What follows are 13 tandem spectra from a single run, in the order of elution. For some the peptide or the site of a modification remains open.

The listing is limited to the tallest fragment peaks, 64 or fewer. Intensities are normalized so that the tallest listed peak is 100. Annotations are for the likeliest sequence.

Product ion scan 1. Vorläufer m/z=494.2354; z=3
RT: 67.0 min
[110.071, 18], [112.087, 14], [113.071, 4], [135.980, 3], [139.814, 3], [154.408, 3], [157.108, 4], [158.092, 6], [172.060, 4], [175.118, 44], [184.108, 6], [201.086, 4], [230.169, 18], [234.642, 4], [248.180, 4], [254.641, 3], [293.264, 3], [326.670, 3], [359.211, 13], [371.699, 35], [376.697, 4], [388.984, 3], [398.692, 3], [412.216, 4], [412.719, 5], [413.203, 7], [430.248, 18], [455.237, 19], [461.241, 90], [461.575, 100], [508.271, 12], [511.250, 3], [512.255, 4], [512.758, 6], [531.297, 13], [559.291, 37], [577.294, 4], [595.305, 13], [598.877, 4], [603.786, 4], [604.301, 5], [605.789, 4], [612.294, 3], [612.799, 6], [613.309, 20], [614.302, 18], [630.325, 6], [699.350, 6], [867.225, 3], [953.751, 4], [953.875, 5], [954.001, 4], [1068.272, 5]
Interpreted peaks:
110.071	H immonium
112.087	R-17 immonium
157.108	y1-18
158.092	y1-17
175.118	y1
201.086	AE internal
230.169	whole tag
234.642	y3^2
254.641	y4-17^2
359.211	b1
376.697	y7-98^2
412.216	y8-98^2
412.719	y8-98^2 M+1
430.248	b2
461.241	p-98^3
461.575	p-98^3 M+1
508.271	y4-17
512.255	y10-98^2
512.758	y10-98^2 M+1
531.297	a3
559.291	b3
595.305	y5-17
604.301	b10-98^2
630.325	b4
699.350	b5-98
Peptide call: [+229.1629]-EAEAS[+79.9663]ASGHRR via the M+1 peak - high, 90%; or [+229.1629]-EAEASAS[+79.9663]GHRR via the M+1 peak - very low, 5%

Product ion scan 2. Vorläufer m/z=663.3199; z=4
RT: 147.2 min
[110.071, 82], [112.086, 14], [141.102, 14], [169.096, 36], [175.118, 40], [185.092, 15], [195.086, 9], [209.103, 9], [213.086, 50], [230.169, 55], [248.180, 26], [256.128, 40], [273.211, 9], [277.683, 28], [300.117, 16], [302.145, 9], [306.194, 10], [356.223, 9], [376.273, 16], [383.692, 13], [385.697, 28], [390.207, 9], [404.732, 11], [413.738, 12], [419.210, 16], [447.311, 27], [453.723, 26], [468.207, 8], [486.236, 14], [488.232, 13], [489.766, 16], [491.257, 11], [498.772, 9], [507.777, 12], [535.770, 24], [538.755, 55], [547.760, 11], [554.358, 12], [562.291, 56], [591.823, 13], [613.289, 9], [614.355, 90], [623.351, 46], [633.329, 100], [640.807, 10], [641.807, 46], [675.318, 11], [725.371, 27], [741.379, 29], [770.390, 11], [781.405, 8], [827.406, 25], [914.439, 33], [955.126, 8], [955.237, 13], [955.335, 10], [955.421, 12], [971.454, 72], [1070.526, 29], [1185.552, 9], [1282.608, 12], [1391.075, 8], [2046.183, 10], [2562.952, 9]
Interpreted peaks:
110.071	H immonium
112.086	R-17 immonium
141.102	PA-28 internal
169.096	PA internal
175.118	y1
185.092	SP internal
195.086	GH internal
209.103	HA internal
213.086	PD internal
230.169	whole tag
256.128	PAS internal
277.683	b3-98^2
300.117	SPD internal
302.145	y3-17
306.194	b4-98^2
383.692	b5^2
385.697	y8^2
390.207	y4
413.738	b7-98^2
419.210	b6^2
453.723	b7-18^2
468.207	PASPD internal
486.236	y11^2
491.257	y5
507.777	b9-98^2
535.770	y12^2
547.760	b9-18^2
554.358	b3-98
562.291	y6
591.823	b11-98^2
633.329	y7
640.807	b11^2
641.807	y14^2
675.318	b12-18^2
741.379	b14-98^2
770.390	y8
827.406	y9
914.439	y10
971.454	y11
1070.526	y12
1185.552	y13
1282.608	y14
Peptide call: [+229.1629]-RVS[+79.9663]GGASSTPASPDVGSGHAATAGSR via the M+1 peak - very high, 99%

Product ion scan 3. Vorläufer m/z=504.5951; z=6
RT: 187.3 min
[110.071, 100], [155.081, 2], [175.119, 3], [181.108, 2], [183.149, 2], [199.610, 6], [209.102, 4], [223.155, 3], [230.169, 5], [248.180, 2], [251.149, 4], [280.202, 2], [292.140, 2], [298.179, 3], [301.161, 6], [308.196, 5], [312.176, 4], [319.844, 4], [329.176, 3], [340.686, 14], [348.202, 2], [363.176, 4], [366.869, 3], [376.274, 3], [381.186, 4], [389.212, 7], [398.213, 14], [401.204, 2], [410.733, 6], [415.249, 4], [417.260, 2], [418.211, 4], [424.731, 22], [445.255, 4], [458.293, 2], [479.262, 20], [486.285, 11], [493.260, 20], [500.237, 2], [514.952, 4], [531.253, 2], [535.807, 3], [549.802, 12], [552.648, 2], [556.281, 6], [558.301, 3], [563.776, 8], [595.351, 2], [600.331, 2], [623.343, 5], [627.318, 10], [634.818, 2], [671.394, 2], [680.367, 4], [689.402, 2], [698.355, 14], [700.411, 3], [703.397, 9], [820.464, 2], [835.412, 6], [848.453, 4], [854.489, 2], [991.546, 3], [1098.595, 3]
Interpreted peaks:
110.071	H immonium
155.081	GP internal
175.119	y1
181.108	AH-28 internal
199.610	y4-98^2
209.102	AH internal
223.155	HL-28 internal
230.169	whole tag
251.149	HL internal
292.140	HGP internal
301.161	y3-98
308.196	LPP internal
312.176	b5^2
329.176	b9^3
340.686	b6^2
348.202	HLP internal
363.176	AHGP internal
366.869	b10^3
389.212	b7^2
398.213	y4-98
415.249	b3
418.211	y9-98^2
424.731	b8^2
445.255	HLPP internal
458.293	a4
486.285	b4
493.260	b9^2
500.237	PGHHA internal
514.952	b14^3
549.802	b10^2
552.648	b15^3
556.281	y6-98
563.776	y12-98^2
595.351	a5
623.343	b5
627.318	y7-98
634.818	y14-98^2
680.367	b6
698.355	y8-98
703.397	b13^2
820.464	a8
835.412	y9-98
848.453	b8
1098.595	b10
Peptide call: [+229.1629]-GAGAHGPAHLPPLHLAAPGHHAASAPGS[+79.9663]R via the M+1 peak - very high, 98%

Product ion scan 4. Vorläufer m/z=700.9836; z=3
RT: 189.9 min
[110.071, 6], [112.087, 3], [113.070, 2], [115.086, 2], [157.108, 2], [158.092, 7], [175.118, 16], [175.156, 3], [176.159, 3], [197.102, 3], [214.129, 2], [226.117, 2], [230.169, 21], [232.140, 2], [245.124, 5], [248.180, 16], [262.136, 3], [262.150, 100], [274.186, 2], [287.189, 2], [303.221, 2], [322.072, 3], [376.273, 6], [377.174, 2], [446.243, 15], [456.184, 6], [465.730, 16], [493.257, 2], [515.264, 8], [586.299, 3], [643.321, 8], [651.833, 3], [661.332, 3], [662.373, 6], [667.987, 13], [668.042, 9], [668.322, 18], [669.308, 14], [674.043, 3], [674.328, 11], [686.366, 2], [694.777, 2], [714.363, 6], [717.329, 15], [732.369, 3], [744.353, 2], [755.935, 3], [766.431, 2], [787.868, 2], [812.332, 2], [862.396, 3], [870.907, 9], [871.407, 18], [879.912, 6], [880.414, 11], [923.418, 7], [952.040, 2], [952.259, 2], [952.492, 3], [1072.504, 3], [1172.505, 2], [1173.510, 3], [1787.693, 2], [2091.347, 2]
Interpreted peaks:
112.087	R-17 immonium
157.108	y1-18
158.092	y1-17
175.118	y1
214.129	GR internal
230.169	whole tag
245.124	y2-17
262.150	y2
303.221	a1
377.174	y3
446.243	b2
456.184	PGWD internal
465.730	y8^2
515.264	b3-98
586.299	b4-98
643.321	b5-98
667.987	p-98^3
668.322	p-98^3 M+1
714.363	b6-98
717.329	y6
744.353	y15^2
812.332	b6
870.907	b16-98^2
871.407	b16-98^2 M+1
1072.504	b10-98
1172.505	y11-17
1173.510	y11-17 M+1
Peptide call: [+229.1629]-TDS[+79.9663]AGAVGSDGRPGWDSR via the M+1 peak - high, 95%

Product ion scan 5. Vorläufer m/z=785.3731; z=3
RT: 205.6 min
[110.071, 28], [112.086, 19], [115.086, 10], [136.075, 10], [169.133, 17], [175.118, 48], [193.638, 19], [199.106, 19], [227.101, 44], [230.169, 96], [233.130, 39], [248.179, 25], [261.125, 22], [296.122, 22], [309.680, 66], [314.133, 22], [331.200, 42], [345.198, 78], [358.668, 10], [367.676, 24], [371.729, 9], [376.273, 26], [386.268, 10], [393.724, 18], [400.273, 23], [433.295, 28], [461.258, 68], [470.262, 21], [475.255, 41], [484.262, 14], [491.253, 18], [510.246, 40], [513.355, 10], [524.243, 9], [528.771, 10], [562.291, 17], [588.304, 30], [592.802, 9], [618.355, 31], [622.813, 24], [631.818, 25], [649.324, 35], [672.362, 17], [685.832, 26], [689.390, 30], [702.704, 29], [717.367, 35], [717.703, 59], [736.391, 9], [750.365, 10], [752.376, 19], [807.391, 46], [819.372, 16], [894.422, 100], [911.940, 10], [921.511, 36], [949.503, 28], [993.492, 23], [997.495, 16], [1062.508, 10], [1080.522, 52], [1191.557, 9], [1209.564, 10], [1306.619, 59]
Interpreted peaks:
112.086	R-17 immonium
136.075	Y immonium
175.118	y1
193.638	b1^2
199.106	PE-28 internal
227.101	PE internal
230.169	whole tag
296.122	PES-18 internal
309.680	b3-98^2
314.133	PES internal
345.198	b4-98^2
358.668	b3^2
386.268	b1
393.724	b5-98^2
475.255	b6-98^2
491.253	y5
524.243	b6^2
562.291	y6
588.304	b8-98^2
618.355	b3-98
631.818	b9-98^2
649.324	y7
689.390	b4-98
750.365	y8
752.376	p-98^3
807.391	y9
894.422	y10
949.503	b6-98
993.492	y11
1062.508	y12-18
1080.522	y12
1191.557	y13-18
1209.564	y13
1306.619	y14
Peptide call: [+229.1629]-RYS[+79.9663]APYPESVSGTSAGASTR via the M+1 peak - very high, 99%

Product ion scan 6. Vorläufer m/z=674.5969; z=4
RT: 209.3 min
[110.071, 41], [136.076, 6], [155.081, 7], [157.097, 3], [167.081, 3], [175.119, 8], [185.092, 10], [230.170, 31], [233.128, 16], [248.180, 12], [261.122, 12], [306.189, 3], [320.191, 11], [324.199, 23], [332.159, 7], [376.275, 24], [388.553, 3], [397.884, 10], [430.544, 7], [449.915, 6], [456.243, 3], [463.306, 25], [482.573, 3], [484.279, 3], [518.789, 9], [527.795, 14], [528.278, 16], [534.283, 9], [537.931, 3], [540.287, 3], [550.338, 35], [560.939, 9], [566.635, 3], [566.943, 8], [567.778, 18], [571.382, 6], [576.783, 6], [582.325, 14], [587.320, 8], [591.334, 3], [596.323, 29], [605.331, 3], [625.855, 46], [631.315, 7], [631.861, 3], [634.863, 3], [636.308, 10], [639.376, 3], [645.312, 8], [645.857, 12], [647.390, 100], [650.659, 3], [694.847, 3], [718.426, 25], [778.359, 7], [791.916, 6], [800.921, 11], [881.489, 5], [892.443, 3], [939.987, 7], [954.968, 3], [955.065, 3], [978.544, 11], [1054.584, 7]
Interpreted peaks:
110.071	H immonium
136.076	Y immonium
155.081	GP internal
157.097	VG internal
167.081	PS-18 internal
185.092	PS internal
230.170	whole tag
233.128	PY-28 internal
261.122	PY internal
320.191	b4-98^2
324.199	y4^2
332.159	PYA internal
376.275	y1
430.544	b10^3
463.306	y2
482.573	b12^3
484.279	b8-98^2
527.795	b9-98^2
550.338	y3
567.778	b9-18^2
576.783	b9^2
596.323	b10-98^2
636.308	b10-18^2
639.376	b4-98
645.312	b10^2
645.857	b11-98^2
647.390	y4
694.847	b11^2
718.426	y5
881.489	y6
939.987	b17-98^2
978.544	y7
1054.584	b9-98
Peptide call: [+229.1629]-RS[+79.9663]PSGASLSHVGPSSPYAPSSK[+229.1629] via the M+1 peak - low, 60%; or [+229.1629]-RSPS[+79.9663]GASLSHVGPSSPYAPSSK[+229.1629] via the M+1 peak - very low, 30%; or [+229.1629]-RSPSGAS[+79.9663]LSHVGPSSPYAPSSK[+229.1629] via the M+1 peak - very low, 10%

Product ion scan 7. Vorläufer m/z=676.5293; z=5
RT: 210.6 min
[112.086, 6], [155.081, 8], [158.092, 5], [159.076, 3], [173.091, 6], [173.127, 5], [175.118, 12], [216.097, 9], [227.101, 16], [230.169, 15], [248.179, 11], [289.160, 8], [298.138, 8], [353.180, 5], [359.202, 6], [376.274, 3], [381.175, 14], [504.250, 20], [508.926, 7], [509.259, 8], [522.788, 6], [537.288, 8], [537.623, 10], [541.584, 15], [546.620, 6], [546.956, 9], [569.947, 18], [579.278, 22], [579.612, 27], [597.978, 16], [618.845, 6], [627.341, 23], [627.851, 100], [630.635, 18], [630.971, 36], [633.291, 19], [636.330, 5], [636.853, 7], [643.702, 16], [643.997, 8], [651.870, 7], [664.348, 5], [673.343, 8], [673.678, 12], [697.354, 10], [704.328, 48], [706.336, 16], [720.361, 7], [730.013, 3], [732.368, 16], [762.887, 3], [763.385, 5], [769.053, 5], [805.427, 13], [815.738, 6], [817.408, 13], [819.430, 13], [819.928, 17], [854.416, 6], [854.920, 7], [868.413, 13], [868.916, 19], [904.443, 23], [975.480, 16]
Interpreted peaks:
112.086	R-17 immonium
158.092	y1-17
175.118	y1
230.169	whole tag
289.160	y3
298.138	PEA internal
381.175	PGPE internal
504.250	y5
522.788	b8^2
541.584	b13^3
579.278	b14^3
579.612	b14^3 M+1
630.635	b16^3
630.971	b16^3 M+1
633.291	y6
704.328	y7
732.368	b6
762.887	b13-98^2
763.385	b13-98^2 M+1
817.408	y8
819.430	b14-98^2
819.928	b14-98^2 M+1
868.413	b14^2
868.916	b14^2 M+1
904.443	y9
975.480	y10
Peptide call: [+229.1629]-SSGVGDRRPS[+79.9663]QEGLPGPEASQASLAESQGGR via the M+2 peak - high, 85%

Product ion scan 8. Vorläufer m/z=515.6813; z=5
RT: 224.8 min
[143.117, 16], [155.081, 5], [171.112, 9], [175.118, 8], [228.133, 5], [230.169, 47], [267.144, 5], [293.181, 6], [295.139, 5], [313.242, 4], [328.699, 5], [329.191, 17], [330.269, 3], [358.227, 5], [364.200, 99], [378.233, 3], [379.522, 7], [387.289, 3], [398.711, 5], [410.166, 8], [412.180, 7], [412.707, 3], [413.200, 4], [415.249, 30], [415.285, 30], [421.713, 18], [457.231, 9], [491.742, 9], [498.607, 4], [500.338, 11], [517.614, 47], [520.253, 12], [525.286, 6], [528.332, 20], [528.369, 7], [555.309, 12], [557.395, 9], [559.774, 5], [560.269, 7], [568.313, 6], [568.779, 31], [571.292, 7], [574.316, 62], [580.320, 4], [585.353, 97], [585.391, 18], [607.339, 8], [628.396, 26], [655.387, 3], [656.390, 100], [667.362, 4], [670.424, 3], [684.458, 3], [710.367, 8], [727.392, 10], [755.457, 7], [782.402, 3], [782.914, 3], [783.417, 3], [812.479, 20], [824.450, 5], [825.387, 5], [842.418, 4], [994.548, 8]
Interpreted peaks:
143.117	GL-28 internal
155.081	PG internal
171.112	GL internal
175.118	y1
228.133	GLG internal
230.169	whole tag
329.191	y3
358.227	b2
364.200	y8^2
387.289	GK[+229.1629]-28 internal
412.180	y13^3
413.200	y9-17^2
415.249	b3
415.285	GK[+229.1629] internal
421.713	y9^2
457.231	y10^2
491.742	y11-98^2
500.338	a4
520.253	y12-98^2
525.286	y5-17
528.332	b4
528.369	LGK[+229.1629] internal
568.779	y13-98^2
585.353	b5
585.391	GLGK[+229.1629] internal
628.396	a6
656.390	b6
670.424	b11^2
710.367	y8-17
727.392	y8
755.457	b7
812.479	b8
825.387	y9-17
842.418	y9
Peptide call: [+229.1629]-GAGLGAVGLGK[+229.1629]PGS[+79.9663]AN[+0.9840]GGAGRPGR via the M+1 peak - high, 90%

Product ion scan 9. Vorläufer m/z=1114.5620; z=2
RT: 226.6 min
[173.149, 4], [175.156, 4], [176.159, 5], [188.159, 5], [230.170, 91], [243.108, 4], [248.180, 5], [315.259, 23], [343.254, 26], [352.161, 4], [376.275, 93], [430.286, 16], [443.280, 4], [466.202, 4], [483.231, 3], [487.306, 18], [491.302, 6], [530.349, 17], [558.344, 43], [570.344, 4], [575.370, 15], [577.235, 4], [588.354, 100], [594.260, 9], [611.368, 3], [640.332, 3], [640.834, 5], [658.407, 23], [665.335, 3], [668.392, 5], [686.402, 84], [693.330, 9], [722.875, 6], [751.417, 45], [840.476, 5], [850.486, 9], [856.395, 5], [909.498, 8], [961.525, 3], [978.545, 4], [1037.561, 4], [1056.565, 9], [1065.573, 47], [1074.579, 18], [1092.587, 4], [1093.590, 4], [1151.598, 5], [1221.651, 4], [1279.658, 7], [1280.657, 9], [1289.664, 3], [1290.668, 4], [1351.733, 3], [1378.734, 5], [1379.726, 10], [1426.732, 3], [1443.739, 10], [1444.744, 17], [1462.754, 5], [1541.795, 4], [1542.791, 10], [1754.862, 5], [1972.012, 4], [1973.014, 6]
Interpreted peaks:
230.170	whole tag
243.108	NQ internal
315.259	a1
343.254	b1
376.275	y1
430.286	b2
487.306	b3
491.302	y2
530.349	a4
558.344	b4
570.344	y3-18
588.354	y3
658.407	a5
668.392	b5-18
686.402	b5
751.417	y4
840.476	b7
850.486	y5
909.498	b8-98
961.525	y6-17
978.545	y6
1037.561	b10-98
1074.579	y7-18
1092.587	y7
1093.590	y7 M+1
1151.598	b11-98
1279.658	b12-98
1280.657	b12-98 M+1
1289.664	y10-98
1290.668	y10-98 M+1
1378.734	b13-98
1379.726	b13-98 M+1
1443.739	y12-98
1444.744	y12-98 M+1
1541.795	b14-98
1542.791	b14-98 M+1
Peptide call: [+229.1629]-ISGAQPGS[+79.9663]GANQVYPDK[+229.1629] via the M+1 peak - very high, 99%

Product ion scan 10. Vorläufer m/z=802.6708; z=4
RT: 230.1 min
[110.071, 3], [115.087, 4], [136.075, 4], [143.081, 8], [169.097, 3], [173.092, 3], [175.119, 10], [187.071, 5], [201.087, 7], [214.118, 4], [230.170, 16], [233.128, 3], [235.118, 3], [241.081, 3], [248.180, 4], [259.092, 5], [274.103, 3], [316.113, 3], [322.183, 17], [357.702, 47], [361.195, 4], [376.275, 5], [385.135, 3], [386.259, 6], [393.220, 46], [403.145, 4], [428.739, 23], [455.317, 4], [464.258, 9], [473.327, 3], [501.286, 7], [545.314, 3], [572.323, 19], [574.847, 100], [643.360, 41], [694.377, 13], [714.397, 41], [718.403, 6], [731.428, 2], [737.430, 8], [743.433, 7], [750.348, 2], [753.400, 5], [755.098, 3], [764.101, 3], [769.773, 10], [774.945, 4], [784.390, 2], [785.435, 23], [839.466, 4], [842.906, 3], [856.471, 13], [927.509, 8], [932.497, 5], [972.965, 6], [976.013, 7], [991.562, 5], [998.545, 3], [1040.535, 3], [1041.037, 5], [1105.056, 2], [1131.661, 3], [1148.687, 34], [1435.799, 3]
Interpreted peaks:
110.071	H immonium
115.087	AA-28 internal
143.081	AA internal
173.092	TA internal
175.119	y1
187.071	GE internal
201.087	AE internal
214.118	AAA internal
230.170	whole tag
235.118	PH internal
241.081	EE-18 internal
259.092	EE internal
274.103	ESG internal
316.113	GEE internal
361.195	y2
403.145	EESG internal
455.317	PK[+229.1629] internal
501.286	b3
572.323	b4
574.847	y7^2
643.360	b5
694.377	y5
714.397	b6
718.403	y10^2
774.945	y11^2
785.435	b7
839.466	y12^2
856.471	b8
927.509	b9
932.497	y14^2
976.013	y15^2
998.545	b10
1040.535	y16^2
1041.037	y16^2 M+1
1105.056	y17^2
1131.661	y7-17
1148.687	y7
1435.799	y10
Peptide call: [+229.1629]-AAEAAAAAAAEESGEEITADPK[+229.1629]PHVWR via the M+1 peak - very high, 99%

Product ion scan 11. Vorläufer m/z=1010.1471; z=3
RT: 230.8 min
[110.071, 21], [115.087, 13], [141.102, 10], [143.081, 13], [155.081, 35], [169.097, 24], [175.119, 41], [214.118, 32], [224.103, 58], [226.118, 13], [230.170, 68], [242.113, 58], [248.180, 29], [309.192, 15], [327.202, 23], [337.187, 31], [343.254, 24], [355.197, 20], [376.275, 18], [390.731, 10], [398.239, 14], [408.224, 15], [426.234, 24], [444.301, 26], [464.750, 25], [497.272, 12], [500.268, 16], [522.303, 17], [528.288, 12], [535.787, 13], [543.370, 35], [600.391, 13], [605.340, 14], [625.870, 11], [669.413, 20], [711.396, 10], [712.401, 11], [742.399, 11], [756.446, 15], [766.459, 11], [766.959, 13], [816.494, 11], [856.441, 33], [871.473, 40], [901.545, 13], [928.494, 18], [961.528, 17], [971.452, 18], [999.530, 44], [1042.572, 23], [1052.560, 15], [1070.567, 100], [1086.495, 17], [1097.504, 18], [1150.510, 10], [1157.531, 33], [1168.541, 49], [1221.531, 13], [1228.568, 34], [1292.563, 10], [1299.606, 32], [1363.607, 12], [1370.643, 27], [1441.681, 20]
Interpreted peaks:
110.071	H immonium
175.119	y1
214.118	AAA internal
226.118	APG internal
230.170	whole tag
327.202	LAAA internal
343.254	b1
444.301	b2
522.303	y4
543.370	b3
600.391	b4
605.340	y5-64
669.413	b5-18
742.399	y6-64
756.446	b6-18
856.441	y7-64
871.473	b7-17
928.494	b8-17
999.530	b9-17
1070.567	b10-17
1086.495	y9-64
1157.531	y10-64
1221.531	y10
1228.568	y11-64
1292.563	y11
1299.606	y12-64
1363.607	y12
1370.643	y13-64
1441.681	y14-64
Peptide call: [+229.1629]-LTVGSSNGAAPGS[+79.9663]LAAAAADDNHM[+15.9949]YALR via the M+2 peak - low, 45%; or [+229.1629]-LTVGS[+79.9663]SNGAAPGSLAAAAADDNHM[+15.9949]YALR via the M+2 peak - very low, 25%; or [+229.1629]-LTVGSS[+79.9663]NGAAPGSLAAAAADDNHM[+15.9949]YALR via the M+2 peak - very low, 15%

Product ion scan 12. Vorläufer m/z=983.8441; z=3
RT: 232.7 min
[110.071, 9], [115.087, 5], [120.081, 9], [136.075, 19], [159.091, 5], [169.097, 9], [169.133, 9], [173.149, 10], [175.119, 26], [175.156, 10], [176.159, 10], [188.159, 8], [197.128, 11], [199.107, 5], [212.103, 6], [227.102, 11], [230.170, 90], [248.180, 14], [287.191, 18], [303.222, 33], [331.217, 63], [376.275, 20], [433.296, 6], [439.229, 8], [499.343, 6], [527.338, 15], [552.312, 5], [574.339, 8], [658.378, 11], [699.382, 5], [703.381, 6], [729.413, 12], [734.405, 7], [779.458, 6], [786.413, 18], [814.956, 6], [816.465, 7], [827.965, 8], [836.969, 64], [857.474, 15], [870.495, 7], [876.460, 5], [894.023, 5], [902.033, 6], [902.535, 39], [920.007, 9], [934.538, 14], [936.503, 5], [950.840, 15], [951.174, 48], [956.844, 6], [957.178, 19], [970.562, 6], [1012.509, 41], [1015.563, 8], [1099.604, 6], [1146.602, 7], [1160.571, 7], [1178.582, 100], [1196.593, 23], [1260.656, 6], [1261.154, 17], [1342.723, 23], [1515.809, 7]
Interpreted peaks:
120.081	F immonium
136.075	Y immonium
169.133	PV-28 internal
175.119	y1
197.128	PV internal
199.107	PE-28 internal
227.102	PE internal
230.170	whole tag
303.222	a1
331.217	b1
439.229	y3
499.343	a3
527.338	b3
552.312	y4
574.339	TK[+229.1629]D internal
658.378	b4
699.382	y5
703.381	ETK[+229.1629]D internal
729.413	b5
779.458	b10^2
786.413	y6
827.965	b11-18^2
836.969	b11^2
857.474	b6
876.460	y13-98^2
920.007	b13-98^2
950.840	p-98^3
951.174	p-98^3 M+1
970.562	b7
1012.509	y8
1099.604	b8
1178.582	y10-98
1260.656	y20-98^2
1261.154	y20-98^2 M+1
Peptide call: [+229.1629]-TPVMAQLETK[+229.1629]DPS[+79.9663]PESFIYTR via the M+1 peak - high, 90%

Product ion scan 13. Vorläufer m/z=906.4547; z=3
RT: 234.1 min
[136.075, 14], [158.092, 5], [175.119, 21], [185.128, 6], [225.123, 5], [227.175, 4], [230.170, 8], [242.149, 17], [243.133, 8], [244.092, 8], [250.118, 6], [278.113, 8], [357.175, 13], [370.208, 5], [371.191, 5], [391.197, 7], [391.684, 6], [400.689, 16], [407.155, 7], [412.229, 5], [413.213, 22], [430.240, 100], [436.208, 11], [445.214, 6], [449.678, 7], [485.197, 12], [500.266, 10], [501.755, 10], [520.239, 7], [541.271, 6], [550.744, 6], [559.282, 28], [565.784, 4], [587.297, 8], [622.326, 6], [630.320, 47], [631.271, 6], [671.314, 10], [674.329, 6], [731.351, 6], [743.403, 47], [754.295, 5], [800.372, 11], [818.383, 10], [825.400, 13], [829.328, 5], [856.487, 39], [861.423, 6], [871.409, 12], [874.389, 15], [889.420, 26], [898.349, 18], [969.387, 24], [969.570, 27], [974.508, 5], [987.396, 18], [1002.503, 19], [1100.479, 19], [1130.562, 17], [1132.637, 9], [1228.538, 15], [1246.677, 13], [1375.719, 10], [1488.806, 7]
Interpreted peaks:
136.075	Y immonium
158.092	y1-17
175.119	y1
185.128	AL internal
225.123	LE-18 internal
227.175	LL internal
230.170	whole tag
242.149	LQ internal
243.133	LE internal
244.092	EN internal
250.118	NY-28 internal
278.113	NY internal
357.175	LEN internal
371.191	QLE internal
391.197	NYL internal
407.155	ENY internal
412.229	y4-18
413.213	y4-17
430.240	y4
500.266	b4-98
520.239	LENY internal
541.271	y5-18
559.282	y5
587.297	b5-98
630.320	y6
674.329	b6-98
731.351	b7-98
743.403	y7
754.295	b6-18
818.383	b8-98
829.328	b7
856.487	y8
889.420	b9-98
898.349	b8-18
969.387	b9-18
969.570	y9
987.396	b9
1002.503	b10-98
1100.479	b10
1130.562	b11-98
1132.637	y10
1228.538	b11
1246.677	y11
1375.719	y12
1488.806	y13
Peptide call: [+229.1629]-SGGS[+79.9663]SSGSALQLENYLLLAEPSAR via the M+1 peak - low, 45%; or [+229.1629]-S[+79.9663]GGSSSGSALQLENYLLLAEPSAR via the M+1 peak - low, 40%; or [+229.1629]-SGGSS[+79.9663]SGSALQLENYLLLAEPSAR via the M+1 peak - very low, 10%

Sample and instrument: Origin (species): Chlamydomonas reinhardtii. The study asks how the kinase CDKL5 (LF5) is activated by LF2 and how its loss changes cilia in Chlamydomonas. Purified flagella from wild type and lf5 mutant cells, along with CDKL5 mutant and rescued strains, were compared by TMT-labelled proteomics and phosphoproteomics. Each run holds a TMT mix of several strains. Recorded for this sample: method: TMT 6-plex, Q Exactive Plus. Digestion: trypsin. How were the ions fragmented? By HCD.